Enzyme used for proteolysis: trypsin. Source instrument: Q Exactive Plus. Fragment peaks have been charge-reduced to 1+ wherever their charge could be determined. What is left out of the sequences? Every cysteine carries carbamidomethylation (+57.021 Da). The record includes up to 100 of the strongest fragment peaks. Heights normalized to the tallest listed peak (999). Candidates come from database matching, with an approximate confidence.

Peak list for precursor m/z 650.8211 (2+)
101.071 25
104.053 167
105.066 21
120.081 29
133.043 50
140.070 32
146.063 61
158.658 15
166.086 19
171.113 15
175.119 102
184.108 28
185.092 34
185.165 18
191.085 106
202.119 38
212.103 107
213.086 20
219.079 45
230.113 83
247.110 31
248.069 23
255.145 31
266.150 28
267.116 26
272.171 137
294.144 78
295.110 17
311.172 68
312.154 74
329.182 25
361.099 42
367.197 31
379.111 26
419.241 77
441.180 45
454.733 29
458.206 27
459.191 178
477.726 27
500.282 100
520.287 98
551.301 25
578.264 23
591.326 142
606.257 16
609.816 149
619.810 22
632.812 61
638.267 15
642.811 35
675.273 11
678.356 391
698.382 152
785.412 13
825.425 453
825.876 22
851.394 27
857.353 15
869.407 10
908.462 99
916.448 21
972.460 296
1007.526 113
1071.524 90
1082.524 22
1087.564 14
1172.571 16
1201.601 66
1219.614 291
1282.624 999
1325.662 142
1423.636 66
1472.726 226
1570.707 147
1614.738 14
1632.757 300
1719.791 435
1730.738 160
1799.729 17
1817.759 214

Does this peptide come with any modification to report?
Yes. On the peptide: oxidation on M4.

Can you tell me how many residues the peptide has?
Its length is 11 residues.

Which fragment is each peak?
175.119	y1 +R
272.171	y2 +P
419.241	y3 +F
520.287	y4 +T
591.326	y5 +A
678.356	y6 +S
825.425	y7 +F
972.460	y8 +M[+15.9949]
1071.524	y9 +V
1172.571	y10 +T
230.113	b2 +QT
329.182	b3 +V
255.145	y2-17
908.462	y8-64
477.726	y8-18^2
1007.526	y9-64
212.103	b2-18
213.086	b2-17
311.172	b3-18
312.154	b3-17
458.206	b4-18
459.191	b4-17
606.257	b5-17
101.071	a1
202.119	a2
104.053	immonium M
120.081	immonium F

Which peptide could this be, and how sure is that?
QTVM[+15.9949]FSATFPR
Match confidence: confident

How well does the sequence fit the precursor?
Error -0.4 ppm vs. calculated m/z 650.8214.